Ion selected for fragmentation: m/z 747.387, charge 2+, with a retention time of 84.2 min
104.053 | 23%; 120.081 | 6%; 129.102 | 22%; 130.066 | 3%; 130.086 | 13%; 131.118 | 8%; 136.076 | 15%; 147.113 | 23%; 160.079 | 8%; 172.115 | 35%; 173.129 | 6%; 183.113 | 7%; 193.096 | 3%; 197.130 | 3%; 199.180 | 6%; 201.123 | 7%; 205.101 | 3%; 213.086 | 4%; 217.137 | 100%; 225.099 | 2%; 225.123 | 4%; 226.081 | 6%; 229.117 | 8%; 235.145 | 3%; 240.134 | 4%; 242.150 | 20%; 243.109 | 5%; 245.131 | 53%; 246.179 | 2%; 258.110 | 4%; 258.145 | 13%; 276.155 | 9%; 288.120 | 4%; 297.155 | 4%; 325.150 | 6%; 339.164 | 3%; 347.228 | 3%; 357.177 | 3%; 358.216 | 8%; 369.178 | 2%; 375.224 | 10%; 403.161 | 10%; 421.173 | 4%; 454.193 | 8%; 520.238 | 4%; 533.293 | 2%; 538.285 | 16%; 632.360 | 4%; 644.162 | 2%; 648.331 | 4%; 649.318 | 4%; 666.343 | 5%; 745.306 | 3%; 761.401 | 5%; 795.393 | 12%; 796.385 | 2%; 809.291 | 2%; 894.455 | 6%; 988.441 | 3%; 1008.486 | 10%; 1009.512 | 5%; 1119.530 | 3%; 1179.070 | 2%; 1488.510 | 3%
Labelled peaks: 147.113 y(1) +K | 276.155 y(2) +E | 375.224 y(3) +V | 538.285 y(4) +Y | 666.343 y(5) +Q | 795.393 y(6) +E | 894.455 y(7) +V | 1008.486 y(8) +N | 245.131 b(2) +ML | 358.216 b(3) +L | 1119.530 b(9) | 129.102 y(1)-H2O | 130.086 y(1)-NH3 | 258.145 y(2)-H2O | 648.331 y(5)-H2O | 649.318 y(5)-NH3 | 217.137 a(2) | 201.123 int. VE-CO | 229.117 int. VE | 242.150 int. LQ | 243.109 int. QN | 258.110 int. EQ | 339.164 int. VEQ-H2O | 357.177 int. VEQ | 403.161 int. EQY-H2O | 421.173 int. EQY | 520.238 int. VEQY | 104.053 immonium M | 136.076 immonium Y
Rank 1: MLLQNVEQYVEK
Certainty: confident
Molecular formula: C66H108N16O21S
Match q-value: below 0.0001
Protein match: tRNA 5-hydroxyuridine methyltransferase (trmR, A0A0B6AG51)
Protein positions: 1-12
Protein's organism: Priestia megaterium
Order taken from the database: M1-L2
Likely also present: MTEDMNQVEVTSLEVGETVK (3+), giving 246.179 y(2) | 347.228 y(3) | 533.293 y(5) | 632.360 y(6) | 761.401 y(7)

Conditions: The sample analysed here came from Priestia megaterium NBRC 15308 = ATCC 14581. The study examines the expression of two isoleucyl-tRNA synthetase genes (ileS1, constitutive; ileS2, stress-induced and conferring mupirocin resistance) in Priestia megaterium. Cells were grown under control conditions and with mupirocin, and their proteomes were analysed. Sample conditions: strain: NBRC 15308 (ATCC 14581). The proteins had been digested by trypsin. For these measurements the instrument was Q Exactive.